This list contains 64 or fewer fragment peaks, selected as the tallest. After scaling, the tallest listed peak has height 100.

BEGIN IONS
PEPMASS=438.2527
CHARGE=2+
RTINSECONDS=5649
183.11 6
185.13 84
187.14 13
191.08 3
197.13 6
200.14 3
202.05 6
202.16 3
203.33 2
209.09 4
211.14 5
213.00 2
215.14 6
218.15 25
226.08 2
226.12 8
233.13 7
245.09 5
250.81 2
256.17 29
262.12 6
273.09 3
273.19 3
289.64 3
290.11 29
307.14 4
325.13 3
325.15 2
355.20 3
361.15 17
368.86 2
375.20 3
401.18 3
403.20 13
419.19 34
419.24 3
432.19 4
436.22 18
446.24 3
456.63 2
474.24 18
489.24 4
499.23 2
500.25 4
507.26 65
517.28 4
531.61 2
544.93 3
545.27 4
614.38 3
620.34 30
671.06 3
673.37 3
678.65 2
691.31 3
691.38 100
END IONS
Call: AIALAW[Dioxidation]AK
Confidence in the match: 90%
Elemental formula: C41H66N10O11 | Monoisotopic mass: 874.4913 Da | Mass error: -0.5 ppm | Explained intensity: 75% | Bond coverage: 5 of 7 | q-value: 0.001 | Source protein: Ketol-acid reductoisomerase (NADP(+)) (ilvC, Q8KER7) | Taxon: Chlorobaculum tepidum | Neutral mass: 874.491 Da | Residues whose order the peaks leave open: A1-I2, A7-K8
Peak labels: 185.13 is b2+ | 200.14 is y2-H2O+ | 218.15 is y2+ | 256.17 is b3+ | 262.12 is int(AW[Dioxidation]-CO) | 290.11 is int(AW[Dioxidation]) | 361.15 is int(AW[Dioxidation]A) | 403.20 is int(LAW[Dioxidation]) | 419.19 is y3-NH3+ | 436.22 is y3+ | 474.24 is int(ALAW[Dioxidation]) | 489.24 is y4-H2O+ | 507.26 is y4+ | 620.34 is y5+ | 691.38 is y6+

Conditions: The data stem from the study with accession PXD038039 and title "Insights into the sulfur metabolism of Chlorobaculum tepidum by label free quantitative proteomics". Taxonomy: Chlorobaculum tepidum TLS. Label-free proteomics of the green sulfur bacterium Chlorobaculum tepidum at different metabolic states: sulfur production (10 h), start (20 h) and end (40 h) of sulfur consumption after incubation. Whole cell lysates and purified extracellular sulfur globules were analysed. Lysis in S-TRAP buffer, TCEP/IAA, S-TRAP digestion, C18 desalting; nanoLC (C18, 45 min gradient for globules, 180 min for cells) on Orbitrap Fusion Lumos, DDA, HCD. Sample details: material: whole cell lysate; time: 40 hours post incubation. Proteins were cut into peptides with trypsin. Fragmentation mode: HCD.